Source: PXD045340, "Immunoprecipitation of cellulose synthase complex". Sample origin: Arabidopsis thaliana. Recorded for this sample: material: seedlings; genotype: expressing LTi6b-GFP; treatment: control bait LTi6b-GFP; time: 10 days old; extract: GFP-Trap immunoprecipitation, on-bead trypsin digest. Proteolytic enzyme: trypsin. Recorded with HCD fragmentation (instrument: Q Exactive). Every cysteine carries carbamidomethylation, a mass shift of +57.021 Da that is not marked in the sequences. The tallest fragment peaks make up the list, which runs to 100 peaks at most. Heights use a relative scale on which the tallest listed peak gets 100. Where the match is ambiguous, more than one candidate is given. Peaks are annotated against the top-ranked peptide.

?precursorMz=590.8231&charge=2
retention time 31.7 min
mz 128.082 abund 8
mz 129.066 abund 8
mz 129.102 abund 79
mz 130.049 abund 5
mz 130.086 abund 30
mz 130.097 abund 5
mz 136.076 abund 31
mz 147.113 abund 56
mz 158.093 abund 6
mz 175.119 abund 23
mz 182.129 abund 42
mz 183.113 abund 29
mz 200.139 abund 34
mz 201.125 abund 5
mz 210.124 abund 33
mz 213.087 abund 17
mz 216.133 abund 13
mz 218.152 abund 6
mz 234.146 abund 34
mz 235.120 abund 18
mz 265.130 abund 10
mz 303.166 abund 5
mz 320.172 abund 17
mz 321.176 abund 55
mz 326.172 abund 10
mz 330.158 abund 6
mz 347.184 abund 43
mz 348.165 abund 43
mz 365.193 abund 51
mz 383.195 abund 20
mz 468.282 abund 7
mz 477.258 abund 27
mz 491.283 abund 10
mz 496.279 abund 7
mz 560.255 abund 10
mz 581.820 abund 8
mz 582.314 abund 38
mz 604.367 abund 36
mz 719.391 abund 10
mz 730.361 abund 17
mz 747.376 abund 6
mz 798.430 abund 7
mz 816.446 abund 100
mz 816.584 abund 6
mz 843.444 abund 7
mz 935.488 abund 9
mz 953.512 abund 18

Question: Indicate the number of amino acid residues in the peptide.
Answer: 11 residues.

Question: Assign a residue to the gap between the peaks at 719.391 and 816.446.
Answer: The separation is 97.055, consistent with proline (P) at residue mass 97.053.

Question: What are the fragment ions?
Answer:
y1 147.113
y2 234.146
y3 321.176
y5 491.283
y6 604.367
y7 719.391
y8 816.446
y9 953.512
y9++ 477.258
b3 365.193
b7 747.376
y1-H2O 129.102
y1-NH3 130.086
y2-H2O 216.133
y3-H2O 303.166
y8-H2O 798.430
y9-H2O 935.488
b2-H2O 210.124
b3-H2O 347.184
b3-NH3 348.165
b5-NH3 560.255
b7-NH3 730.361
b8-NH3 843.444
a2 200.139
p-H2O++ 581.820
p-NH3++ 582.314
int. IS-H2O 183.113
int. IS 201.125
int. PD 213.087
int. HP 235.120
int. PDI 326.172
int. PDIG 383.195
int. PDIGI 496.279

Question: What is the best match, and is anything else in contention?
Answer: QVHPDIGISSK, probability 90%

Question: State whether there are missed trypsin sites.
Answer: There are none.

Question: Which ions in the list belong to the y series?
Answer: y1, y2, y3, y5, y6, y7, y8 and y9.

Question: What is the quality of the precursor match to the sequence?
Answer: Expected m/z 590.8197; deviation +5.8 ppm.

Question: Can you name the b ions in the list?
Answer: b3 and b7.